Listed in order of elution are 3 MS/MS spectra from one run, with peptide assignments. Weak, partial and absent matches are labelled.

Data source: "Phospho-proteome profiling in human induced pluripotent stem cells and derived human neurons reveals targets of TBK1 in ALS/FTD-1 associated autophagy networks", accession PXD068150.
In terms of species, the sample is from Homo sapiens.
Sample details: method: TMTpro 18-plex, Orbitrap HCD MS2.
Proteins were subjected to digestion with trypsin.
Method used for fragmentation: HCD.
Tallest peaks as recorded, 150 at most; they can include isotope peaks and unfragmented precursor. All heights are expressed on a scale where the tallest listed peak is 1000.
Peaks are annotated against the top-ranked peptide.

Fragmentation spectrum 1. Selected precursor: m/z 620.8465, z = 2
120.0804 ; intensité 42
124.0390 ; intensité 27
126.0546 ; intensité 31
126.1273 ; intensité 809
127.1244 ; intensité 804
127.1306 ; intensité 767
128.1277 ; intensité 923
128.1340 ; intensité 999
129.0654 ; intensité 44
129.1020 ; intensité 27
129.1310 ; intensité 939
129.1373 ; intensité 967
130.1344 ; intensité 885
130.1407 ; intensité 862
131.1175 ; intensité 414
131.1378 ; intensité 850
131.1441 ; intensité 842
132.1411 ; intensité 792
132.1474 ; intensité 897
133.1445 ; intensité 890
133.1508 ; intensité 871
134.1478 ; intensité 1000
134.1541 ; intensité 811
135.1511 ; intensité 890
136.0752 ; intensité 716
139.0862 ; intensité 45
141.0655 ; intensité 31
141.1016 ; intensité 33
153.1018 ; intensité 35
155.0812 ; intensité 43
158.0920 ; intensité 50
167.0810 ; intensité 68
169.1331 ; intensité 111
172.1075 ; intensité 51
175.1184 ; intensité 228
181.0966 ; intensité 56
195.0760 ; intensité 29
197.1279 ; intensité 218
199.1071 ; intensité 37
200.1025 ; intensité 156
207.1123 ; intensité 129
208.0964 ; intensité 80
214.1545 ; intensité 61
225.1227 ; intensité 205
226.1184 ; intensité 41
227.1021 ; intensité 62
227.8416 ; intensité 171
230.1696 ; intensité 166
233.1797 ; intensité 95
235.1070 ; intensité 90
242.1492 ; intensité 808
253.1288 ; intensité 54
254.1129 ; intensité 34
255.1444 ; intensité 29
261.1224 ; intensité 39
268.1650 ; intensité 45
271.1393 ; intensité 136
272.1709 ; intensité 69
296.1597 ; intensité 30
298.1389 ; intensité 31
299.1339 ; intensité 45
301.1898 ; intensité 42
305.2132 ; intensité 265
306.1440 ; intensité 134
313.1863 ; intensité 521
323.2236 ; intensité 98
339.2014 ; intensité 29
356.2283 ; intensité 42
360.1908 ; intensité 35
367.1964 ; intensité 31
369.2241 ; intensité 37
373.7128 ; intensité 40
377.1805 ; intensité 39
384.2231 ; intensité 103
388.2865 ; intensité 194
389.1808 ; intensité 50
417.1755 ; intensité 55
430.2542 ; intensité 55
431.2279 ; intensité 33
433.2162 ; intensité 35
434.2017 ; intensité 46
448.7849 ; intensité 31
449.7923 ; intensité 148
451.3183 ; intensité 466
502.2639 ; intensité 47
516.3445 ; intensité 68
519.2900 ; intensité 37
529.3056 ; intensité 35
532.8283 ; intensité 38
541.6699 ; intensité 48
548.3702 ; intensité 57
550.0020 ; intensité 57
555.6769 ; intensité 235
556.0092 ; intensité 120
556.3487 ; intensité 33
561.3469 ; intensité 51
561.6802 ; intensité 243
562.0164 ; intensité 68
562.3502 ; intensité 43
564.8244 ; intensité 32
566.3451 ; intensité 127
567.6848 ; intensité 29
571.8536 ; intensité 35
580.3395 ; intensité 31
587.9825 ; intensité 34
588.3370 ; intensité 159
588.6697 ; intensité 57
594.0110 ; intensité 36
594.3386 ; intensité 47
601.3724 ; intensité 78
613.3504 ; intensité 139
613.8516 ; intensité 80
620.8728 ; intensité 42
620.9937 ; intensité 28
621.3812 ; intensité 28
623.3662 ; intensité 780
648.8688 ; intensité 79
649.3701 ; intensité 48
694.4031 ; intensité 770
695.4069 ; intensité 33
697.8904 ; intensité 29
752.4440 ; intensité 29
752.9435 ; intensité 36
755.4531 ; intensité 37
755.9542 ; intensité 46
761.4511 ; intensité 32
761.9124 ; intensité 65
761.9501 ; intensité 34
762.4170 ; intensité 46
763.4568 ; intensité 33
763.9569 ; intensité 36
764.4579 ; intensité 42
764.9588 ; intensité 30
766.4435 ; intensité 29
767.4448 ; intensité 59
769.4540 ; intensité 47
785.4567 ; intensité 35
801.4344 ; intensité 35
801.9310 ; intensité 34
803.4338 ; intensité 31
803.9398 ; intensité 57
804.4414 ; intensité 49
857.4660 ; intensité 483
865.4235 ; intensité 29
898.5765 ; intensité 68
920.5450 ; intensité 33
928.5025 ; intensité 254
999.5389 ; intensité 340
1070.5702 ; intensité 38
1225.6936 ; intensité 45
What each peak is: reporter ion 134.15, reporter ion 128.13, reporter ion 129.14, reporter ion 129.13, reporter ion 128.13, reporter ion 132.15, reporter ion 133.14, reporter ion 135.15, reporter ion 130.13, reporter ion 133.15, reporter ion 130.14, reporter ion 131.14, reporter ion 131.14, reporter ion 134.15, reporter ion 126.13, b2 242.15, reporter ion 127.12, reporter ion 132.14, y3 623.37, y4 694.40, reporter ion 127.13, immonium Y 136.08, b3 313.19, y5 857.47, y1 451.32, y7 999.54, intact tag 305.21, y6 928.50, b2-NH3 225.12, QA internal 200.10, QAA internal 271.14, AAY internal 306.14, AY-CO internal 207.11, y2 566.35, b4 384.22, AY internal 235.11, a2 214.15, QA-CO internal 172.11, QAAY internal 434.20, AG internal 129.07, a4 356.23, AAYA internal 377.18, y4 isotope 695.41, b4-NH3 367.20, b3-NH3 296.16
Shortlist:
#1 LQAAYAGDK[TMTpro]: 99%

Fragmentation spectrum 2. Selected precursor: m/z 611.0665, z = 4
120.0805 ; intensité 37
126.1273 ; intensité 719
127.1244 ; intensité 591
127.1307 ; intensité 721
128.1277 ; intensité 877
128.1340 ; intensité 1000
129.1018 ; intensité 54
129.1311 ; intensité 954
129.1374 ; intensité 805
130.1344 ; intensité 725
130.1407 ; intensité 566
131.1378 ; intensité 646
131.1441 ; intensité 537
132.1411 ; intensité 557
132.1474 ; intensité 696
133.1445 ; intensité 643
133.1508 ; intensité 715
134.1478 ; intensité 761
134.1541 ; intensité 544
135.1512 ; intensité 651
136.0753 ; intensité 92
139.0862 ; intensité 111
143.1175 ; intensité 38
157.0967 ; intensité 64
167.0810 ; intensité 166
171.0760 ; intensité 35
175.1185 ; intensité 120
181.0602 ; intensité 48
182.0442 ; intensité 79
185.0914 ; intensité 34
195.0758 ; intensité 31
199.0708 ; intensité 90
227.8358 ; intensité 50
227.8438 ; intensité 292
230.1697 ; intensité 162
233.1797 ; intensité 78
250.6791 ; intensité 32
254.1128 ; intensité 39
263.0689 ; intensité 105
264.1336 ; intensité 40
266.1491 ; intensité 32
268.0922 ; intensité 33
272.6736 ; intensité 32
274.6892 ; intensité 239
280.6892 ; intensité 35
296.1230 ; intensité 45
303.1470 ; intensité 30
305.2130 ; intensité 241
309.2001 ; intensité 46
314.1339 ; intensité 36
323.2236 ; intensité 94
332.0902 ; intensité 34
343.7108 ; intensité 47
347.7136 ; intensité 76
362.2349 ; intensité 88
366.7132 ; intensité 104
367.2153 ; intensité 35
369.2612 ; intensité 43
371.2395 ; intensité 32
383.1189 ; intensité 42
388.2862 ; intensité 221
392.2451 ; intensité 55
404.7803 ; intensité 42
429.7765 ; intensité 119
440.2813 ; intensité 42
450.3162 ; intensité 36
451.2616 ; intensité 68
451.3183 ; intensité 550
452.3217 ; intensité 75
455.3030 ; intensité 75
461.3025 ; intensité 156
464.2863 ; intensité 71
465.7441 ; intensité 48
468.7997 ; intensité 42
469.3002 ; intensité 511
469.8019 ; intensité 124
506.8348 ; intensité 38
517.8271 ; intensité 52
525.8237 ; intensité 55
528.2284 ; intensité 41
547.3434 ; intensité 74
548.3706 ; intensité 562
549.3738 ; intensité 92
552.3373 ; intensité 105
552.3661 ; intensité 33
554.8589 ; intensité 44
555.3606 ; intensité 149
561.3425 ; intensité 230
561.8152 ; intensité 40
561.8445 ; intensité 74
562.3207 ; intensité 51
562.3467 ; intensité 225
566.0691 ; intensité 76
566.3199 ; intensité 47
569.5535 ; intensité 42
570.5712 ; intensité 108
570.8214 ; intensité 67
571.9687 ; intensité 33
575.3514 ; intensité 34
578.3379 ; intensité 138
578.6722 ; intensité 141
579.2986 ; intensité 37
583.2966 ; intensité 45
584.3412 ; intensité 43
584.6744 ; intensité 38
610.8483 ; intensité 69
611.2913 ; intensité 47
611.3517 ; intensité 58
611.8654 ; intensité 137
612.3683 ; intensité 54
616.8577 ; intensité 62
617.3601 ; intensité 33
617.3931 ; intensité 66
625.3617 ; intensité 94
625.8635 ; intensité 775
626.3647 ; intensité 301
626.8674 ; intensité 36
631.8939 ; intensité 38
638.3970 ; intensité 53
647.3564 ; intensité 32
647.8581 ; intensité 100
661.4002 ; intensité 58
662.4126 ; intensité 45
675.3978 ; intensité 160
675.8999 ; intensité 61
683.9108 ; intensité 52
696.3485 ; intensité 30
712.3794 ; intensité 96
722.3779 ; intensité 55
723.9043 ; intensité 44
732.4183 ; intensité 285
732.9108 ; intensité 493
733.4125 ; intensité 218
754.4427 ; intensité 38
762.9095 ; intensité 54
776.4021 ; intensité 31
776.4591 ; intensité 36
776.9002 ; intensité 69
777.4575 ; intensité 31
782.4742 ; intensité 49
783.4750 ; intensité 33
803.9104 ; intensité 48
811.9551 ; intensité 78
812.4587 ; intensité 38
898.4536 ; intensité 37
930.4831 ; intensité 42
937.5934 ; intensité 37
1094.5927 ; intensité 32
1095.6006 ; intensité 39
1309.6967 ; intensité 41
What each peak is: reporter ion 128.13, reporter ion 129.13, reporter ion 128.13, reporter ion 129.14, b6++ 625.86, reporter ion 134.15, reporter ion 130.13, reporter ion 127.13, reporter ion 126.13, reporter ion 133.15, reporter ion 132.15, reporter ion 135.15, reporter ion 131.14, reporter ion 133.14, reporter ion 127.12, reporter ion 130.14, y2 548.37, reporter ion 132.14, y1 451.32, reporter ion 134.15, reporter ion 131.14, b3++ 469.30, b8++ 732.91, b6++ isotope 626.36, y4-H3PO4 732.42, intact tag 305.21, y2++ 274.69, b5++ 561.34, b8++ isotope 733.41, PS-H2O internal 167.08, b7++ 675.40, b3++ isotope 469.80, DM[Oxidation] internal 263.07, b5-H2O++ 552.34, y4-H3PO4++ 366.71, y2 isotope 549.37, y1 isotope 452.32, b5++ isotope 561.84, y3-H3PO4 617.39, PS-CO internal 157.10, b6-H2O++ 616.86, b7++ isotope 675.90, b4++ 517.83, y3-H3PO4++ 309.20, EPS-H2O internal 296.12, b8-H2O++ 723.90, b1++ 369.26, b2++ 404.78, PSEVD internal 528.23, b3 937.59, b11-H3PO4++ 898.45, EPS internal 314.13, b6++ 2nd isotope 626.87, y4-H3PO4++ isotope 367.22, PS internal 185.09, b6-H2O++ isotope 617.36
Shortlist:
#1 [TMTpro]-K[TMTpro]AEPSEVDM[Oxidation]N[Deamidated]S[Phospho]PK[TMTpro]: 90%

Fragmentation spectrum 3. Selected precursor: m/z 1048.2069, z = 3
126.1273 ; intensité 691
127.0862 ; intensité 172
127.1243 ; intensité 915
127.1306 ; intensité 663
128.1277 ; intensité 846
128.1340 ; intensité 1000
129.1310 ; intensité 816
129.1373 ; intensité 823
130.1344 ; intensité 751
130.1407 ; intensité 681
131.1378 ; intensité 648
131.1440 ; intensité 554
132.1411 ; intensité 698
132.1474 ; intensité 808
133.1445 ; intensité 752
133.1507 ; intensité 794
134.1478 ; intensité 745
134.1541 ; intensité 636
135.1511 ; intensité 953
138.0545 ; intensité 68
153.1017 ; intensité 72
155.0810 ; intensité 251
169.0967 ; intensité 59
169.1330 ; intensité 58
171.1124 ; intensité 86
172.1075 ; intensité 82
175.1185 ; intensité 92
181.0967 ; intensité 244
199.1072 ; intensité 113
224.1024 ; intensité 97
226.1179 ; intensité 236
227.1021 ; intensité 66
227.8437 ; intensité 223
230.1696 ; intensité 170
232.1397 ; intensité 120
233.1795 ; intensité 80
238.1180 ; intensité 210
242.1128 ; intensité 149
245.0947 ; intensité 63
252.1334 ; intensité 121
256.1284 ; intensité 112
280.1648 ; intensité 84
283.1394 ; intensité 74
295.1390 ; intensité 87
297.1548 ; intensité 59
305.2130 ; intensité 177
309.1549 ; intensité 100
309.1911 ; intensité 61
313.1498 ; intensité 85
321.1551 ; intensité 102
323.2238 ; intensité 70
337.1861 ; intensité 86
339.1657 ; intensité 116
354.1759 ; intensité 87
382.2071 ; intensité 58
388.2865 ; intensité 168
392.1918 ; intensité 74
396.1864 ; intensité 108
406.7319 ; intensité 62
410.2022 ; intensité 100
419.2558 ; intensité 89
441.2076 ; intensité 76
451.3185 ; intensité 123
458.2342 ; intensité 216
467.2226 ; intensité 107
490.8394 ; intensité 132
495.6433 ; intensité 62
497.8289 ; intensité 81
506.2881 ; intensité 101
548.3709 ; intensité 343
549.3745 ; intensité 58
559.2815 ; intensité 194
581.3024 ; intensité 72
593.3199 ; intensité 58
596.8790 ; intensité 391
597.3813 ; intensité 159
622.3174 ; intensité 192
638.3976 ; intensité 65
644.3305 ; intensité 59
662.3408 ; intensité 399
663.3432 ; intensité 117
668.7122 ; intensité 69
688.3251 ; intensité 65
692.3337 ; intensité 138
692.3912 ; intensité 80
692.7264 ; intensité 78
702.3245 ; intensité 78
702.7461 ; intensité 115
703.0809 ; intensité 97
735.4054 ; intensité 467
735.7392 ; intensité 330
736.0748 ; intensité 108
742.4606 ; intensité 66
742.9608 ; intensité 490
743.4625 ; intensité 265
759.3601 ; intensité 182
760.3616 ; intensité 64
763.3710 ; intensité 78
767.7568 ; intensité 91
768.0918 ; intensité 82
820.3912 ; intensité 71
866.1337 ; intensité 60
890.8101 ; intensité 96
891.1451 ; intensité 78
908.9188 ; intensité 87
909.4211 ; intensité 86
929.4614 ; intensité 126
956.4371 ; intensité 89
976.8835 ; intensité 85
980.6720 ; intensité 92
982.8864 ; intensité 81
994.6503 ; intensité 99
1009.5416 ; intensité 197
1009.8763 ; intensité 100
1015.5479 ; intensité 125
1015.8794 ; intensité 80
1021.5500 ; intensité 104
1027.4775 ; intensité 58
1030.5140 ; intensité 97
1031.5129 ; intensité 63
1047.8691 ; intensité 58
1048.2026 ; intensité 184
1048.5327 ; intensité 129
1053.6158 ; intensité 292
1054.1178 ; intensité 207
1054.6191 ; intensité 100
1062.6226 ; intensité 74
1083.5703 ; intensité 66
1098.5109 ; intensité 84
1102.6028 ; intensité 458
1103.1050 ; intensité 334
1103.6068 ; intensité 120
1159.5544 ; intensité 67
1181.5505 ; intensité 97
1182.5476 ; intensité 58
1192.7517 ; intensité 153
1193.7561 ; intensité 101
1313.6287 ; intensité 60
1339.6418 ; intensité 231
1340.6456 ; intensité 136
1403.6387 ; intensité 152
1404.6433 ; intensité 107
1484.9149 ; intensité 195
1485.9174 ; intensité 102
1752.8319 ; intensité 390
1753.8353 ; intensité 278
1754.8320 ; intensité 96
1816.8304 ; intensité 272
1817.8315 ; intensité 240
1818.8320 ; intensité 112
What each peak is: reporter ion 128.13, reporter ion 135.15, reporter ion 127.12, reporter ion 128.13, reporter ion 129.14, reporter ion 129.13, reporter ion 132.15, reporter ion 133.15, reporter ion 133.14, reporter ion 130.13, reporter ion 134.15, reporter ion 132.14, reporter ion 126.13, reporter ion 130.14, reporter ion 127.13, reporter ion 131.14, reporter ion 134.15, reporter ion 131.14, b4-H3PO4 662.34, y5++ 596.88, y2 548.37, p+++ isotope 1048.20, intact tag 305.21, y5++ isotope 597.38, y5 1192.75, y3++ 490.84, p+++ 2nd isotope 1048.53, y1 451.32, b4-H3PO4 isotope 663.34, y5 isotope 1193.76, b2 506.29, b9-H2O 1181.55, y3 980.67, b1 419.26, b6 956.44, b8 1098.51, y6-H3PO4++ 638.40, p+++ 1047.87, b9-H2O isotope 1182.55, y2 isotope 549.37, b7 1027.48, b3 593.32
Shortlist:
#1 [TMTpro]-NSSS[Phospho]PVAATPASVNTT[Phospho]PDK[TMTpro]PK[TMTpro] selected as M+1: 50%
#2 [TMTpro]-NSSS[Phospho]PVAAT[Phospho]PASVNTTPDK[TMTpro]PK[TMTpro] selected as M+1: 40%
#3 [TMTpro]-NSSS[Phospho]PVAATPAS[Phospho]VNTTPDK[TMTpro]PK[TMTpro] selected as M+1: 5%